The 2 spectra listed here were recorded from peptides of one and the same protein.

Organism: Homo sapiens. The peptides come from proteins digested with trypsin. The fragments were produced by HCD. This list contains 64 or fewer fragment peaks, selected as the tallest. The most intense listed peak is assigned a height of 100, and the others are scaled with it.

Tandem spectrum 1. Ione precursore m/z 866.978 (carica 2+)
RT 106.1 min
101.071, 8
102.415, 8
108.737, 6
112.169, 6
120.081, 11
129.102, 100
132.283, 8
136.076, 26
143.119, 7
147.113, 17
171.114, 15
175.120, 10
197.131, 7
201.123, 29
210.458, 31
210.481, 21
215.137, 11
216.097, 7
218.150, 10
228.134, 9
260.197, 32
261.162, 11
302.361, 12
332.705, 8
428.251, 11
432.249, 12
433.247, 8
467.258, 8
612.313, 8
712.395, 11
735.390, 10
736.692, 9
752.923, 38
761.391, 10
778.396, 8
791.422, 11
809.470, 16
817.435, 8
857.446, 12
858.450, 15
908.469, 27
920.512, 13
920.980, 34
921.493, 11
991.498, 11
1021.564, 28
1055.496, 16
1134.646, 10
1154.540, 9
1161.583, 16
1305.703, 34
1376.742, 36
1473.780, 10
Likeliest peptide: DLKAGNILFTLDGDIK (prob. 0.99)
Fragment ions: 120.08 = immonium F, 129.10 = y(1)-H2O, 147.11 = y(1), 201.12 = a(2), 215.14 = int(TL), 228.13 = int(NI), 260.20 = y(2), 261.16 = int(LF), 428.25 = b(4), 432.25 = y(4), 467.26 = b(5)-H2O, 712.40 = b(7), 752.92 = y(14)^2, 761.39 = y(7), 809.47 = y(15)^2, 858.45 = p-NH3^2, 908.47 = y(8), 1021.56 = y(9), 1134.65 = y(10), 1305.70 = y(12), 1376.74 = y(13), 1473.78 = b(14)

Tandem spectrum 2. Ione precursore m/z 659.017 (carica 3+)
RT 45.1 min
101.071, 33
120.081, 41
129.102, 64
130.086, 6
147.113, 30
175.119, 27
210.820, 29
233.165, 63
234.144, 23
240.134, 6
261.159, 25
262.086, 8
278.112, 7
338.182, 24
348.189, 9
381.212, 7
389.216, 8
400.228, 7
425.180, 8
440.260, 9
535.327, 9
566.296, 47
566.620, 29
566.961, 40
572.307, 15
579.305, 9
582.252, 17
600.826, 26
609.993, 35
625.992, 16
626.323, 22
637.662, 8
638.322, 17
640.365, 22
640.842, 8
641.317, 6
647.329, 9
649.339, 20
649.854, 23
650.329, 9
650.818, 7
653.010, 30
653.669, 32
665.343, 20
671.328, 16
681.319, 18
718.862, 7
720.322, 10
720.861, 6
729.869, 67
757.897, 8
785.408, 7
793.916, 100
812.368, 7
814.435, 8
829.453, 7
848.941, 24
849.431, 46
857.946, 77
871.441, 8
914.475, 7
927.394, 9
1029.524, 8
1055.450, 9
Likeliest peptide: FLQKEEQRAQQQLNSK (prob. 0.99)
Fragment ions: 101.07 = immonium Q, 120.08 = immonium F, 129.10 = y(1)-H2O, 130.09 = y(1)-NH3, 147.11 = y(1), 233.17 = a(2), 234.14 = y(2), 261.16 = b(2), 348.19 = y(3), 389.22 = b(3), 572.31 = y(5)-NH3, 600.83 = y(10)^2, 609.99 = y(15)^3, 653.01 = p-H2O^3, 665.34 = y(11)^2, 720.86 = y(12)-H2O^2, 729.87 = y(12)^2, 757.90 = b(12)^2, 785.41 = y(13)-NH3^2, 793.92 = y(13)^2, 814.44 = b(13)^2, 848.94 = y(14)-H2O^2, 849.43 = y(14)-NH3^2, 857.95 = y(14)^2, 871.44 = b(14)^2, 914.48 = y(15)^2

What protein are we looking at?
STE20-like serine/threonine-protein kinase (SLK, Q9H2G2).

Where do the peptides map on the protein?
DLKAGNILFTLDGDIK (155-170), FLQKEEQRAQQQLNSK (836-851).

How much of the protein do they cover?
32 of 1235 residues, which is 3%.